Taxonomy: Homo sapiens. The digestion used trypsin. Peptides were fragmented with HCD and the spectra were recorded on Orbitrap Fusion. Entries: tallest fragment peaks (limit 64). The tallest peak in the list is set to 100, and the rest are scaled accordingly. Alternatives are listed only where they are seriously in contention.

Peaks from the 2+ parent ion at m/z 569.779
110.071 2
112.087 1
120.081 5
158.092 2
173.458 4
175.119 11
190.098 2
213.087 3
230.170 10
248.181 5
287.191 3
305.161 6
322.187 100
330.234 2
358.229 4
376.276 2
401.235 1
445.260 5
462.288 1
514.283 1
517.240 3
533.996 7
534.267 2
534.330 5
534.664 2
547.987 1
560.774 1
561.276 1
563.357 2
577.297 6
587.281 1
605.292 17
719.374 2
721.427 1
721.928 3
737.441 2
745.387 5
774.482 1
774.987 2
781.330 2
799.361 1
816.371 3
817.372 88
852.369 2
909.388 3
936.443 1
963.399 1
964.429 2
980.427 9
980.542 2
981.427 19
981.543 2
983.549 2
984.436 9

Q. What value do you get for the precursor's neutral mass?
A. A neutral mass of 1137.543 Da follows from (m/z − 1.00728) × 2.

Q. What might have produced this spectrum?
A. [TMT6plex]-GASC[Carbamidomethyl]PDFR, confident

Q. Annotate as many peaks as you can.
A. imm. R-17 (112.09) | imm. F (120.08) | y(1)-17 (158.09) | y(1) (175.12) | internal-PD (213.09) | intact tag (230.17) | b(1) (287.19) | y(2)-17 (305.16) | y(2) (322.19) | a(2) (330.23) | b(2) (358.23) | b(3) (445.26) | y(4)-17 (517.24) | y(4) (534.27) | prec-18(2+) (560.77) | prec-18(2+) M+1 (561.28) | a(4) (577.30) | b(4)-18 (587.28) | b(4) (605.29) | y(6) (781.33) | b(6)-18 (799.36) | b(6) (817.37) | y(7) (852.37)

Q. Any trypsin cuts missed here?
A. No missed cleavages.